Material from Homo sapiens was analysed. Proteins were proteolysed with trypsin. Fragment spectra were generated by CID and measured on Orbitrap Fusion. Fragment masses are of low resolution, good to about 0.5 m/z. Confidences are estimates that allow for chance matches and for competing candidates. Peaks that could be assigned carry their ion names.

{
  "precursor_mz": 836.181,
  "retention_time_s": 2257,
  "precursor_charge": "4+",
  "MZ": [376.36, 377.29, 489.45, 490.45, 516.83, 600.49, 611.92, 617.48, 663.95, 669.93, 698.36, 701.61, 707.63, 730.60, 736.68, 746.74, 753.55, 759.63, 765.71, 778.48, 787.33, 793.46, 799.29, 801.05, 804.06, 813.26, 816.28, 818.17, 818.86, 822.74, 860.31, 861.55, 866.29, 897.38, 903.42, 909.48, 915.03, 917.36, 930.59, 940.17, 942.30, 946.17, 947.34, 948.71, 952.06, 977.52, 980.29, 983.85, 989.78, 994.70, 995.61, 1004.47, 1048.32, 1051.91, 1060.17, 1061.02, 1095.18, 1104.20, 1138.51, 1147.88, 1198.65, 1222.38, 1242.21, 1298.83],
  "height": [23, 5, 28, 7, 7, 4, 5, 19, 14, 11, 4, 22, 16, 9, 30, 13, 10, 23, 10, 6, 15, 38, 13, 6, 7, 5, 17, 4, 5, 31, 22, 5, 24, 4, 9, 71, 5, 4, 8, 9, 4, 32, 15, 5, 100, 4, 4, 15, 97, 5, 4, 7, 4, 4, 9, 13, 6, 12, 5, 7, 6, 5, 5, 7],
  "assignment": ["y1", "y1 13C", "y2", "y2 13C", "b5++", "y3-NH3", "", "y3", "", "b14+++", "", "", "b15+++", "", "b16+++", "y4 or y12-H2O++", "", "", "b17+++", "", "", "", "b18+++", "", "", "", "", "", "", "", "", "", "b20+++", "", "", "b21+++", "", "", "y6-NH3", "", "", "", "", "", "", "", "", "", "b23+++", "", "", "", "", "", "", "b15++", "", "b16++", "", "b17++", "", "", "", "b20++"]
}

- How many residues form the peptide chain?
  24 residues long.

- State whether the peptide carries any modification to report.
  Yes, a TMT 6/10/11-plex tag on the N-terminus, a TMT 6/10/11-plex tag on K2 and a TMT 6/10/11-plex tag on K24.

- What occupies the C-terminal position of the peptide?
  Lysine, i.e. K.

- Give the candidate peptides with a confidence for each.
  - (tmt)-SK(tmt)NEDRGEEEAESSISSTSNEQLK(tmt) (near certain)

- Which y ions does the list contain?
  y1, y2 and y3.

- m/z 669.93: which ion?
  m/z 669.93 is b14+++: the first 14 residues (SKNEDRGEEEAESS), charge 3+.